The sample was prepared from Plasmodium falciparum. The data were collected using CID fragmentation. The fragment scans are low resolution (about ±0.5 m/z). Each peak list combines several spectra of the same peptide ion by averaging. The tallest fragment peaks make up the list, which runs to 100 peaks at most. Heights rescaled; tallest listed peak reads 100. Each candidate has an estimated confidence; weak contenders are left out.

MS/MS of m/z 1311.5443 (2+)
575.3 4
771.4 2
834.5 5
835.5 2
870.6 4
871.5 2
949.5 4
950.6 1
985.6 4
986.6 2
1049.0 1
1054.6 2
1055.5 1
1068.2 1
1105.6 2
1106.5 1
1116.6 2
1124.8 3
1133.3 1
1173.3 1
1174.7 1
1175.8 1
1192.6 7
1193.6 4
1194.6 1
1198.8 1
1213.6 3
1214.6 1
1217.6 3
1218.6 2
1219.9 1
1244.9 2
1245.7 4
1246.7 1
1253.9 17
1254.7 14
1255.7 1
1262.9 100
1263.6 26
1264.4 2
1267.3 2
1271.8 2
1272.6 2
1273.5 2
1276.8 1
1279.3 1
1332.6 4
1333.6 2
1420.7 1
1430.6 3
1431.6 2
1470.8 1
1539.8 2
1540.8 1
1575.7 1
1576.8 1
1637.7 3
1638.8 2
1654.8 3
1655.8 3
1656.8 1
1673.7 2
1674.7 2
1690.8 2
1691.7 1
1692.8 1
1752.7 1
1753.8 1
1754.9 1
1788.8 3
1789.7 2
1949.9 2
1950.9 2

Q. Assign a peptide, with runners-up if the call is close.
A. LYNNEHVDS[Phospho]YDSGVDC[Carbamidomethyl]VSVQNK
Chance of being right: 98%

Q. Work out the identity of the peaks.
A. 1262.9 (parent-H3PO4^2), 1192.6 (y(11)), 834.5 (y(7)), 985.6 (b(8)), 1193.6 (y(11) isotope), 1332.6 (b(11)-H3PO4), 949.5 (y(8)), 575.3 (y(5)), 870.6 (b(7)), 1430.6 (b(11)), 1788.8 (b(15)), 1637.7 (y(14)), 1124.8 (y(20)-H3PO4^2), 1217.6 (b(10)-H3PO4), 1654.8 (y(15)-H3PO4), 1673.7 (b(14)), 871.5 (b(7) isotope), 1638.8 (y(14) isotope), 1105.6 (y(10)), 986.6 (b(8) isotope), 1431.6 (b(11) isotope), 1789.7 (b(15) isotope), 1333.6 (b(11)-H3PO4 isotope), 1054.6 (b(9)-H3PO4), 1218.6 (b(10)-H3PO4 isotope), 835.5 (y(7) isotope), 1690.8 (b(15)-H3PO4), 1539.8 (y(14)-H3PO4), 1674.7 (b(14) isotope), 1950.9 (b(17)-H3PO4 isotope), 1949.9 (b(17)-H3PO4), 1753.8 (y(16)-H3PO4), 1691.7 (b(15)-H3PO4 isotope), 950.6 (y(8) isotope), 1575.7 (b(14)-H3PO4), 1540.8 (y(14)-H3PO4 isotope), 1754.9 (y(16)-H3PO4 isotope), 1055.5 (b(9)-H3PO4 isotope), 1106.5 (y(10) isotope), 1576.8 (b(14)-H3PO4 isotope)

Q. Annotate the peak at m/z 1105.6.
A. At m/z 1105.6 the ion is y(10), which denotes the last 10 residues (GVDCVSVQNK), charge 1+.

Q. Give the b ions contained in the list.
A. b7, b8, b11, b14 and b15.